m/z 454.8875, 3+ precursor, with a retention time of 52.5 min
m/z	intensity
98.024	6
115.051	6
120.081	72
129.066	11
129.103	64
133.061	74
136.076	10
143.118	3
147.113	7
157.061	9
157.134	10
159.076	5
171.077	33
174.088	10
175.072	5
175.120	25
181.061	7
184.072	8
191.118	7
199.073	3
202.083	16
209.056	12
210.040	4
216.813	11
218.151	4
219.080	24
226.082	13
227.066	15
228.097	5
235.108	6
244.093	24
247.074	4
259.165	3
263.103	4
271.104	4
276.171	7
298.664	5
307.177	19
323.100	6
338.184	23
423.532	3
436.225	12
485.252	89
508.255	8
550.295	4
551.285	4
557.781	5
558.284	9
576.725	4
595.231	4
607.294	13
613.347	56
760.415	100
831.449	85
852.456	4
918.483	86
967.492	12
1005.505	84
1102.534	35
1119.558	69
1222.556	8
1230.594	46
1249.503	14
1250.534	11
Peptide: DQNSSAFKFYR [99%]
Mods: none | Calculated monoisotopic mass: 1361.6364 Da | Precursor mass error: +3.1 ppm | Share of listed intensity explained: 62% | Source protein: SURP and G-patch domain-containing protein 2 (SUGP2, Q8IX01) | Location: 821-831 | Precursor neutral mass: 1361.641 Da | Residues whose order the peaks leave open: D1-Q2, N3-S4
Assignments: imm. F at 120.081; imm. Y at 136.076; int SS-H2O at 157.061; int SA at 159.076; int NS-CO at 174.088; int SS at 175.072; y1 at 175.120; int NS-H2O at 184.072; int NS at 202.083; b2-H2O at 226.082; b2-NH3 at 227.066; b2 at 244.093; int FK at 276.171; y4-NH3(2+) at 298.664; y4(2+) at 307.177; y2 at 338.184; y3 at 485.252; y9-H2O(2+) at 551.285; y4 at 613.347; y5 at 760.415; y6 at 831.449; y7 at 918.483; y9-NH3 at 1102.534; y9 at 1119.558; y10-NH3 at 1230.594

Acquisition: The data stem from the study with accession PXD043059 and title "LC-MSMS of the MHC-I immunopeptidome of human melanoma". The sample derives from Homo sapiens. Sample conditions: extract: MHC class I immunoprecipitated peptides. Data were acquired on peptides that had not been treated with a protease. MS used: orbitrap.